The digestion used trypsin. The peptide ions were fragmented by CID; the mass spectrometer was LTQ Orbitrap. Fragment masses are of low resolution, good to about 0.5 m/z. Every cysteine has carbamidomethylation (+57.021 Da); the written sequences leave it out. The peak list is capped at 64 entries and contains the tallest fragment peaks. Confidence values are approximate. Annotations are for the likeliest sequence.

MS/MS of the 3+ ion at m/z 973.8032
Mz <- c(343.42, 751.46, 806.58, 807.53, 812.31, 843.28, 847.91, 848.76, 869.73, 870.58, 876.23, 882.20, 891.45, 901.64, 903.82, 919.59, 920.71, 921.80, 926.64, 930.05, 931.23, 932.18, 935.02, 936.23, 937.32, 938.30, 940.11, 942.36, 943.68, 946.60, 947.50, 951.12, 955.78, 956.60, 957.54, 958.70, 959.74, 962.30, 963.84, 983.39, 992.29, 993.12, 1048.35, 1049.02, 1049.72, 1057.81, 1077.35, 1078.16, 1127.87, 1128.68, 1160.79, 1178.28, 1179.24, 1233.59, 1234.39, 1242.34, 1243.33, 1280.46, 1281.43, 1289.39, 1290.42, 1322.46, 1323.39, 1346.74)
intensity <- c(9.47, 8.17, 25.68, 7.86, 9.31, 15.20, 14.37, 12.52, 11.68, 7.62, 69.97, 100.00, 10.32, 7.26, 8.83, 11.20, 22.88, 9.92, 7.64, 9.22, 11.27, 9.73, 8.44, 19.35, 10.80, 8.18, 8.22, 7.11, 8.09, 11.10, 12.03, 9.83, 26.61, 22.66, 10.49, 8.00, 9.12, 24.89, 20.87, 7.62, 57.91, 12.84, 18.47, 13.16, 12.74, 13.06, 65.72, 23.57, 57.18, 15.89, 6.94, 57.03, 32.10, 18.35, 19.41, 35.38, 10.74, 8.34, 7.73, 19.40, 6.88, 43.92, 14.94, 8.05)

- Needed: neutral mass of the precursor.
  2918.388 Da, obtained as 3 × (m/z − 1.00728).

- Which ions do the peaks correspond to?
  343.42	y3
806.58	y15²⁺
882.20	y26³⁺
891.45	y17²⁺
935.02	y18²⁺
936.23	y27³⁺
963.84	y19²⁺
992.29	y20²⁺
1049.02	y21²⁺
1057.81	y9
1077.35	y22²⁺
1127.87	y23²⁺
1178.28	y24²⁺
1242.34	y25²⁺
1289.39	b25²⁺
1322.46	y26²⁺
1346.74	y12

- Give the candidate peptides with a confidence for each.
  LYCQTTGLGGSAVAGHSSDQIENMVPVK
Est. probability: 99%

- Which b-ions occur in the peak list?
  b25.

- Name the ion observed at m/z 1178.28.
  Ion y24²⁺ is the peak at m/z 1178.28: the last 24 residues (TTGLGGSAVAGHSSDQIENMVPVK), charge 2+.

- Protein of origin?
  Cytochrome c oxidase assembly protein COX11, mitochondrial (Cox11, Q6P8I6), residues 118 to 145.